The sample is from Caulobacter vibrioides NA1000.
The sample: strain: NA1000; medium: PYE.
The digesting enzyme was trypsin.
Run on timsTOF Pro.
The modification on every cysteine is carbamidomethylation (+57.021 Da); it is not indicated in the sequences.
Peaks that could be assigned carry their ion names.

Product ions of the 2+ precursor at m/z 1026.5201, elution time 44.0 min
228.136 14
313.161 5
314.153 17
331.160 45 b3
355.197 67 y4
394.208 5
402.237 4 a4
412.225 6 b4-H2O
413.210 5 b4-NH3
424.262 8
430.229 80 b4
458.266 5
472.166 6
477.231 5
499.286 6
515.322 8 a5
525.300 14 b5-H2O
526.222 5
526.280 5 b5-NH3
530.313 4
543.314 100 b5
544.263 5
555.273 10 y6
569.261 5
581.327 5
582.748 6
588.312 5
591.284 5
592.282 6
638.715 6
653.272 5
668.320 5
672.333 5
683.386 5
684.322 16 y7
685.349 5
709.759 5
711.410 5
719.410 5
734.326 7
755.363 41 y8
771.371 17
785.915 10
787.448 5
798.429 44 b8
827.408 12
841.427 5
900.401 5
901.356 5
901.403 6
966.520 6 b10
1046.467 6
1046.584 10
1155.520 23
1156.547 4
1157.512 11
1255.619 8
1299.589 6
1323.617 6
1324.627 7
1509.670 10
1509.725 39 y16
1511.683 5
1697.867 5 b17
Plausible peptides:
* TTQVIPGTPATMVAEAEPAPA (0.90)
Modifications: none
Formula: C89H146N22O31S
Calculated mass: 2051.0245 Da
Bonds covered: 9 of 20
Taxon: Caulobacter vibrioides
Precursor neutral mass: 2051.026 Da
Order not fixed by the main ion series: T1-Q3, P6-T8, P9-A10, T11-V13, A16-E17, P18-A21